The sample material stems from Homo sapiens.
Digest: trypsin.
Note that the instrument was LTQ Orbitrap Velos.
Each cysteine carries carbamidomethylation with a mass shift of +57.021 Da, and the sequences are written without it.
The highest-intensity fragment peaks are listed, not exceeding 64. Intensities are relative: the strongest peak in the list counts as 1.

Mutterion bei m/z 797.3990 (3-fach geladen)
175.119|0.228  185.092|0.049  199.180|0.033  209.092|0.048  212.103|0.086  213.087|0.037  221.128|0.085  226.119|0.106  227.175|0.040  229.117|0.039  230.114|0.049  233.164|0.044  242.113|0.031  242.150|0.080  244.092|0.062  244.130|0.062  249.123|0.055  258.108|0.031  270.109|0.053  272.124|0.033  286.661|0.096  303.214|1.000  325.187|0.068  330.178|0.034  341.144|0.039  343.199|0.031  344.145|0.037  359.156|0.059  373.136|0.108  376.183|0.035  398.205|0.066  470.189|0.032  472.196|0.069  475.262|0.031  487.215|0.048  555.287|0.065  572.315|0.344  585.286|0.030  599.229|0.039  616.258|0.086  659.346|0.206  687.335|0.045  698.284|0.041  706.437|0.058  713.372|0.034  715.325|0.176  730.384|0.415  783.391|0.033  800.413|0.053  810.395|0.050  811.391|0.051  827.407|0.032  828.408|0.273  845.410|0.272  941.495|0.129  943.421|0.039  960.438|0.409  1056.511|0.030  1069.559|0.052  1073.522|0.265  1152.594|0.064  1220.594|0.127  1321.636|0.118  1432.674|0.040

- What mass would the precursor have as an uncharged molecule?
  The m/z less the proton mass (1.00728), all multiplied by 3, is 2389.175 Da.

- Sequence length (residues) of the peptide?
  Peptide length = 21 residues.

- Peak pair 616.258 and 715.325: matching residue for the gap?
  The residue mass of valine (V) is 99.068, which matches the gap of 99.067.

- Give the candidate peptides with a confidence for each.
  1. DKDQEVLLQTFLDDASPGDKR, 99%

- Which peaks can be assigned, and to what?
  175.119 y1, 185.092 internal SP, 199.180 internal LL-CO, 212.103 internal QT-H2O, 221.128 internal TF-CO, 226.119 b2-H2O, 227.175 internal LL, 229.117 internal EV, 230.114 internal QT, 242.113 internal SPG, 242.150 internal LQ, 244.092 internal DQ, 244.130 b2, 249.123 internal TF, 258.108 internal QE, 270.109 internal PGD, 286.661 y5^2, 303.214 y2, 325.187 internal LQT-H2O, 330.178 y6^2, 341.144 b3-H2O, 343.199 internal LQT, 344.145 internal LDD, 359.156 b3, 373.136 internal DQE, 398.205 internal PGDK, 470.189 b4-NH3, 475.262 y4, 487.215 b4, 555.287 y5-NH3, 572.315 y5, 599.229 b5-NH3, 616.258 b5, 659.346 y6, 687.335 a6, 715.325 b6, 730.384 y7, 800.413 a7, 810.395 b7-H2O, 811.391 b7-NH3, 827.407 y8-H2O, 828.408 b7, 845.410 y8, 941.495 b8, 960.438 y9, 1069.559 b9, 1073.522 y10, 1152.594 b10-H2O, 1220.594 y11, 1321.636 y12, 1432.674 y13-NH3

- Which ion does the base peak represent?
  mz=303.214; ion=y2; description=the last 2 residues (KR), charge 1+

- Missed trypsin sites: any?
  The peptide has 2, after K2 and K20.

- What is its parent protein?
  Apolipoprotein B-100 (APOB, P04114), residues 538 to 558.

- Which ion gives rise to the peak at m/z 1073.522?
  That peak, m/z 1073.522, is y10: the last 10 residues (LDDASPGDKR), charge 1+.